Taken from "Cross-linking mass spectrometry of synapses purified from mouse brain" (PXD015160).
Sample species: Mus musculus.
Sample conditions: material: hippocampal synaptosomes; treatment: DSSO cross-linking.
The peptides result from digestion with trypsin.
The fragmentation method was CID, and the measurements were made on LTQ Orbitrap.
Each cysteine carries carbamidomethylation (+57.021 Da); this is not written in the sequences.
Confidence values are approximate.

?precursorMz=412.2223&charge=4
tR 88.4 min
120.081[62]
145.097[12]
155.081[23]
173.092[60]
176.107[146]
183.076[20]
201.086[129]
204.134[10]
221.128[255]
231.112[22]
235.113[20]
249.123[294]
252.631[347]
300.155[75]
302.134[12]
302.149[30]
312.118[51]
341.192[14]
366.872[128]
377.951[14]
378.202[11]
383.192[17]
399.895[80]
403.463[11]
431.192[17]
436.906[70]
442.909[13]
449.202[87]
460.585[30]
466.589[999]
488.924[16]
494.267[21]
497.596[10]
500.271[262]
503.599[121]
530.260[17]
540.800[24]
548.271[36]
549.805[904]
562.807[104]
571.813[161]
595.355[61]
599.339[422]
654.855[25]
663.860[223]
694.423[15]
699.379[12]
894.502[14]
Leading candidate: FTAEVPIRLDYHGK
Match confidence: confident, 99%
Modifications: none
Molecular formula: C76H116N20O21
Calculated mass: 1644.8624 Da
Error: -1.4 ppm
Intensity explained: 90%
Cleavages seen: 8 of 13
Protein's organism: Mus musculus
Residues the ladder does not order: P6-D10, G13-K14
Peak assignments:
| m/z | ion |
|---|---|
| 120.081 | F immonium |
| 145.097 | internal-TA-CO |
| 155.081 | internal-TA-H2O |
| 173.092 | internal-TA |
| 183.076 | internal-AE-H2O |
| 201.086 | internal-AE |
| 204.134 | y2 |
| 221.128 | a2 |
| 231.112 | b2-H2O |
| 249.123 | b2 |
| 252.631 | y4++ |
| 300.155 | internal-AEV |
| 302.134 | internal-TAE |
| 302.149 | b3-H2O |
| 341.192 | y3 |
| 366.872 | y9+++ |
| 399.895 | y10+++ |
| 431.192 | b4-H2O |
| 442.909 | y11+++ |
| 449.202 | b4 |
| 466.589 | y12+++ |
| 500.271 | y13+++ |
| 530.260 | b5-H2O |
| 540.800 | y9-H2O++ |
| 548.271 | b5 |
| 549.805 | y9++ |
| 562.807 | b10-H2O++ |
| 571.813 | b10++ |
| 595.355 | internal-PIRLD |
| 599.339 | y10++ |
| 654.855 | y11-H2O++ |
| 663.860 | y11++ |
| 699.379 | y12++ |